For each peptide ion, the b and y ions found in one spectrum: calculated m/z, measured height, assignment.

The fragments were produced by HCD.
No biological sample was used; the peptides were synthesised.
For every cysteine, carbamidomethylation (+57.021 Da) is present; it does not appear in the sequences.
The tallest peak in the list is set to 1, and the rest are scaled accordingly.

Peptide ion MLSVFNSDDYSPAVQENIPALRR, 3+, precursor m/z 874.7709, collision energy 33
1189.590 <0.429> y(21) 2+
1146.074 <0.166> y(20) 2+
1096.540 <1.000> y(19) 2+
1023.006 <0.652> y(18) 2+
965.984 <0.496> y(17) 2+
922.469 <0.298> y(16) 2+
864.955 <0.592> y(15) 2+
839.521 <0.061> y(7)
807.442 <0.840> y(14) 2+
725.910 <0.242> y(13) 2+
682.394 <0.319> y(12) 2+
612.394 <0.070> y(5)
548.815 <0.065> y(9) 2+
431.232 <0.040> b(4)
332.164 <0.389> b(3)
331.220 <0.026> y(2)
306.701 <0.053> y(5) 2+
245.132 <0.517> b(2)
175.119 <0.267> y(1)

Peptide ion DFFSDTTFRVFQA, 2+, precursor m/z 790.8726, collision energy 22
1363.632 <0.742> b(11)
1318.643 <0.186> y(11)
1216.563 <0.686> b(10)
1171.574 <0.752> y(10)
1117.495 <0.327> b(9)
1084.542 <0.348> y(9)
969.515 <0.360> y(8)
961.394 <0.044> b(8)
868.468 <0.366> y(7)
814.325 <0.081> b(7)
767.420 <0.400> y(6)
746.349 <0.661> b(12) 2+
733.359 <0.020> y(12) 2+
713.278 <0.218> b(6)
682.320 <0.235> b(11) 2+
659.825 <0.606> y(11) 2+
620.352 <0.393> y(5)
612.230 <0.141> b(5)
608.785 <0.246> b(10) 2+
586.291 <0.016> y(10) 2+
559.251 <0.159> b(9) 2+
497.203 <0.230> b(4)
464.250 <0.163> y(4)
410.171 <0.548> b(3)
365.182 <0.542> y(3)
263.103 <1.000> b(2)
218.114 <0.963> y(2)

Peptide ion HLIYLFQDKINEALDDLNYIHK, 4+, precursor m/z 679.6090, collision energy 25
1160.086 <0.196> b(19) 2+
1130.584 <0.425> y(9)
1078.555 <0.145> b(18) 2+
1038.523 <0.164> y(17) 2+
1030.536 <0.181> b(8)
1021.533 <0.158> b(17) 2+
1017.500 <0.724> y(8)
964.991 <0.913> b(16) 2+
964.989 <0.913> y(16) 2+
915.509 <0.142> b(7)
907.478 <0.595> b(15) 2+
902.473 <0.385> y(7)
900.960 <0.294> y(15) 2+
860.123 <0.261> y(21) 3+
857.108 <0.188> b(21) 3+
849.964 <0.149> b(14) 2+
822.429 <0.757> y(20) 3+
793.422 <1.000> b(13) 2+
787.450 <0.516> b(6)
787.446 <0.516> y(6)
784.734 <0.336> y(19) 3+
773.727 <0.194> b(19) 3+
757.904 <0.938> b(12) 2+
722.857 <0.188> y(12) 2+
674.362 <0.808> y(5)
640.382 <0.474> b(5)
636.361 <0.154> b(10) 2+
601.314 <0.156> y(10) 2+
565.796 <0.199> y(9) 2+
560.319 <0.181> y(4)
527.298 <0.196> b(4)
509.254 <0.244> y(8) 2+
451.740 <0.339> y(7) 2+
394.229 <0.322> b(6) 2+
394.227 <0.322> y(6) 2+
364.234 <0.213> b(3)
284.172 <0.322> y(2)
251.150 <0.434> b(2)
147.113 <0.488> y(1)

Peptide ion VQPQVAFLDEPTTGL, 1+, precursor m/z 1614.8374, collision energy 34
1387.710 <0.031> y(13)
992.494 <0.013> y(9)
883.504 <0.024> b(8)
845.425 <0.014> y(8)
770.420 <0.077> b(7)
732.341 <0.012> y(7)
623.351 <0.085> b(6)
617.314 <0.025> y(6)
552.314 <0.079> b(5)
488.271 <0.433> y(5)
453.246 <0.089> b(4)
391.219 <0.029> y(4)
325.187 <1.000> b(3)
290.171 <0.073> y(3)
228.134 <0.144> b(2)
189.123 <0.017> y(2)
132.102 <0.005> y(1)

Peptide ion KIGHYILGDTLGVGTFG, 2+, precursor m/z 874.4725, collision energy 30
1525.837 <0.038> b(15)
1424.790 <0.125> b(14)
1367.768 <0.379> b(13)
1268.700 <0.386> b(12)
1211.678 <0.361> b(11)
1098.594 <0.229> b(10)
997.547 <0.200> b(9)
882.520 <0.111> b(8)
836.956 <0.075> b(16) 2+
825.498 <0.375> b(7)
763.422 <0.345> b(15) 2+
712.898 <0.427> b(14) 2+
712.414 <0.490> b(6)
684.388 <0.635> b(13) 2+
650.351 <0.099> y(7)
634.854 <1.000> b(12) 2+
606.343 <0.165> b(11) 2+
599.330 <0.328> b(5)
549.801 <0.275> b(10) 2+
537.267 <0.163> y(6)
499.277 <0.046> b(9) 2+
480.245 <0.099> y(5)
436.267 <0.176> b(4)
381.177 <0.118> y(4)
324.155 <0.160> y(3)
242.186 <0.026> b(2)
223.108 <0.921> y(2)

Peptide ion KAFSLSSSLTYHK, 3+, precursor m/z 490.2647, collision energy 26
922.463 <0.154> y(8)
835.431 <0.294> y(7)
808.420 <0.284> b(8)
748.399 <0.347> y(6)
721.388 <0.191> b(7)
670.846 <0.416> y(12) 2+
661.841 <0.144> b(12) 2+
661.367 <0.370> y(5)
635.327 <0.485> y(11) 2+
634.356 <0.290> b(6)
561.793 <0.480> y(10) 2+
548.283 <1.000> y(4)
547.324 <0.397> b(5)
461.735 <0.327> y(8) 2+
447.235 <0.298> y(3)
434.240 <0.201> b(4)
418.219 <0.313> y(7) 2+
374.703 <0.273> y(6) 2+
347.208 <0.051> b(3)
317.682 <0.110> b(6) 2+
284.172 <0.211> y(2)
274.645 <0.083> y(4) 2+
200.139 <0.072> b(2)
147.113 <0.382> y(1)

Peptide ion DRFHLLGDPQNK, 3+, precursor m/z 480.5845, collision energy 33
1051.532 <0.006> b(9)
954.479 <0.124> b(8)
884.484 <0.016> y(8)
839.452 <0.026> b(7)
782.431 <0.032> b(6)
771.400 <0.157> y(7)
669.347 <0.236> b(5)
658.315 <0.224> y(6)
647.320 <0.011> b(11) 2+
601.294 <0.039> y(5)
590.299 <0.022> b(10) 2+
556.263 <1.000> b(4)
526.270 <0.026> b(9) 2+
486.267 <0.718> y(4)
477.743 <0.457> b(8) 2+
442.745 <0.004> y(8) 2+
420.230 <0.065> b(7) 2+
419.204 <0.044> b(3)
391.719 <0.068> b(6) 2+
389.214 <0.030> y(3)
386.203 <0.007> y(7) 2+
335.177 <0.294> b(5) 2+
301.151 <0.004> y(5) 2+
278.635 <0.342> b(4) 2+
272.135 <0.038> b(2)
261.156 <0.189> y(2)
243.637 <0.024> y(4) 2+
147.113 <0.069> y(1)

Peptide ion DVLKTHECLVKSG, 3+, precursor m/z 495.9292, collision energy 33
1195.614 <0.033> b(10)
1096.546 <0.028> b(9)
1030.499 <0.099> y(9)
929.451 <0.066> y(8)
823.431 <0.027> b(7)
792.392 <0.102> y(7)
694.388 <0.078> b(6)
685.877 <0.013> y(12) 2+
663.349 <0.164> y(6)
662.358 <0.039> b(11) 2+
636.342 <1.000> y(11) 2+
598.311 <0.061> b(10) 2+
579.800 <0.549> y(10) 2+
557.329 <0.043> b(5)
548.776 <0.159> b(9) 2+
515.753 <0.362> y(9) 2+
492.234 <0.333> b(8) 2+
465.229 <0.180> y(8) 2+
412.219 <0.170> b(7) 2+
396.700 <0.030> y(7) 2+
390.235 <0.211> y(4)
347.698 <0.153> b(6) 2+
332.178 <0.036> y(6) 2+
328.187 <0.079> b(3)
291.166 <0.850> y(3)
252.163 <0.012> y(5) 2+
215.103 <0.981> b(2)
163.071 <0.845> y(2)

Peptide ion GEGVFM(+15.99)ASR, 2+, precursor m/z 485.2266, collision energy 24
795.334 <0.004> b(8)
783.382 <0.439> y(7)
726.360 <0.060> y(6)
708.302 <0.007> b(7)
637.265 <0.011> b(6)
627.292 <1.000> y(5)
490.230 <0.019> b(5)
480.223 <0.189> y(4)
456.716 <0.025> y(8) 2+
392.195 <0.177> y(7) 2+
363.684 <0.046> y(6) 2+
343.161 <0.184> b(4)
333.188 <0.108> y(3)
314.150 <0.212> y(5) 2+
262.151 <0.055> y(2)
244.093 <0.230> b(3)
240.615 <0.001> y(4) 2+
187.071 <0.307> b(2)
175.119 <0.030> y(1)

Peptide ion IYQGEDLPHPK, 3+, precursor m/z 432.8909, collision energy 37
892.452 <0.160> y(8)
835.431 <0.023> y(7)
706.388 <0.099> y(6)
591.361 <0.115> y(5)
591.277 <0.007> b(5)
478.277 <0.452> y(4)
462.235 <0.009> b(4)
405.213 <0.016> b(3)
381.224 <0.170> y(3)
296.184 <0.008> y(5) 2+
277.155 <0.068> b(2)
244.166 <1.000> y(2)
239.642 <0.046> y(4) 2+
191.116 <0.109> y(3) 2+
147.113 <0.223> y(1)